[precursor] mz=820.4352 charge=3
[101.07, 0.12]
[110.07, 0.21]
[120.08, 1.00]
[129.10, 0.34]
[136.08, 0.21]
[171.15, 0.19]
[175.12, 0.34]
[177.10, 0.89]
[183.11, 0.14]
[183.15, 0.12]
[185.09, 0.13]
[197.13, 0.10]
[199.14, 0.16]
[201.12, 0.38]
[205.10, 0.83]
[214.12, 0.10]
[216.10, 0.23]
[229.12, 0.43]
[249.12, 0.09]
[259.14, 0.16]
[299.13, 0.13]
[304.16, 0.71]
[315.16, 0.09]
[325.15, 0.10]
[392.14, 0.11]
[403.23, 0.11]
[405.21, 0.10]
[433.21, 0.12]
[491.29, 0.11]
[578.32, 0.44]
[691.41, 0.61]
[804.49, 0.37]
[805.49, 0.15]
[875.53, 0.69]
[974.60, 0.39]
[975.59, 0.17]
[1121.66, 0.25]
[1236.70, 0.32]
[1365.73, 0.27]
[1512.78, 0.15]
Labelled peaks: 120.08 is imm F, 171.15 is internal VV-CO, 175.12 is y1, 177.10 is a2, 183.11 is internal IS-H2O, 199.14 is internal VV, 201.12 is internal IS, 205.10 is b2, 214.12 is internal VN, 216.10 is internal NT, 229.12 is internal VE, 249.12 is internal TF, 304.16 is b3, 315.16 is internal VNT, 392.14 is internal FED, 403.23 is b4, 433.21 is internal DFVA, 491.29 is y4, 578.32 is y5, 691.41 is y6, 804.49 is y7, 875.53 is y8, 974.60 is y9, 1121.66 is y10, 1236.70 is y11, 1365.73 is y12
Sequence: GFVVEVNTTFEDFVAIISSTKR, very strong
Theoretical neutral mass: 2458.2744 Da; Backbone bonds with an ion: 13 of 21; From protein: Pre-mRNA-processing factor 40 homolog A (PRPF40A, O75400); Protein positions: 687-708; Species: Homo sapiens; Observed mass: 2458.284 Da

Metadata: This sample is of Homo sapiens origin. Sample details: strain: HUVEC (primary human umbilical vein endothelial cells); material: endothelial cells; treatment: interleukin 1-beta; extract: nuclear protein fraction; method: label-free DDA, Q Exactive. Proteins were proteolysed with trypsin. The technique used to fragment the peptides was HCD.